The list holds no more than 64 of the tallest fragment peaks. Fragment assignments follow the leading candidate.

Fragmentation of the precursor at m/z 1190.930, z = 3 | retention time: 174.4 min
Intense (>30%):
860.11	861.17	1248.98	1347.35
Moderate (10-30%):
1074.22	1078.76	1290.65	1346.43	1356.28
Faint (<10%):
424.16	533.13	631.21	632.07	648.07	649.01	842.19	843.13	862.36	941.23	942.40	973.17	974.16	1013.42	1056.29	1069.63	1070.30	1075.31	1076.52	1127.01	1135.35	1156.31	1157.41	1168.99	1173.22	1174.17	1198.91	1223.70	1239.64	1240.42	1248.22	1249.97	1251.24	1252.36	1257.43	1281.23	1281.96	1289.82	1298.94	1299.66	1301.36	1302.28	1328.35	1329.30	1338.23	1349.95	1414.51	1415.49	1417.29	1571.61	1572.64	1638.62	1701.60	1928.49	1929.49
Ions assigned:
| m/z | ion |
|---|---|
| 1347.35 | b24-H2O^2+ |
| 860.11 | y7 |
| 1248.98 | b22^2+ |
| 861.17 | y7 M+1 |
| 1078.76 | b19^2+ |
| 1356.28 | b24^2+ |
| 1290.65 | b23-H2O^2+ |
| 1074.22 | y9 |
| 1135.35 | b20^2+ |
| 973.17 | y8 |
| 1299.66 | b23^2+ |
| 1075.31 | y9 M+1 |
| 1301.36 | y11 |
| 648.07 | y5 |
| 974.16 | y8 M+1 |
| 1173.22 | y10 |
| 631.21 | b4 |
| 1157.41 | b9 |
| 1414.51 | y12 |
| 1572.64 | b14 |
| 1302.28 | y11 M+1 |
| 1174.17 | y10 M+1 |
| 632.07 | b4 M+1 |
| 649.01 | y5 M+1 |
Putative peptide: [+229.1629]-INSSPN[+0.9840]VNTTASGVEDLNIIQVTIPDDDNER
Reliability: less likely, 25%
Runners-up: [+229.1629]-IN[+0.9840]SSPNVNTTASGVEDLNIIQVTIPDDDNER [less likely, 25%]; [+229.1629]-INSSPNVNTTASGVEDLNIIQVTIPDDDNER as its M+1 isotope [less likely, 20%]; [+229.1629]-INSSPNVN[+0.9840]TTASGVEDLNIIQVTIPDDDNER [less likely, 10%]
Protein match: General transcription factor II-I (GTF2I, P78347) | Taxon: Homo sapiens | Observed mass: 3569.768 Da

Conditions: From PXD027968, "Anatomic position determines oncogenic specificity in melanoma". The biological material was derived from Homo sapiens. Sample conditions: strain: WM3918; material: melanoma cells; genotype: CRKL overexpression; extract: anti-V5 immunoprecipitation; multiplexed groups: V5-tagged CRKL bait (6 replicates) and untagged CRKL control (5 replicates). Digestion of the proteins employed trypsin. The peptide ions were fragmented by CID; the mass spectrometer was Orbitrap Fusion Lumos. The fragment scans are low resolution (about ±0.5 m/z).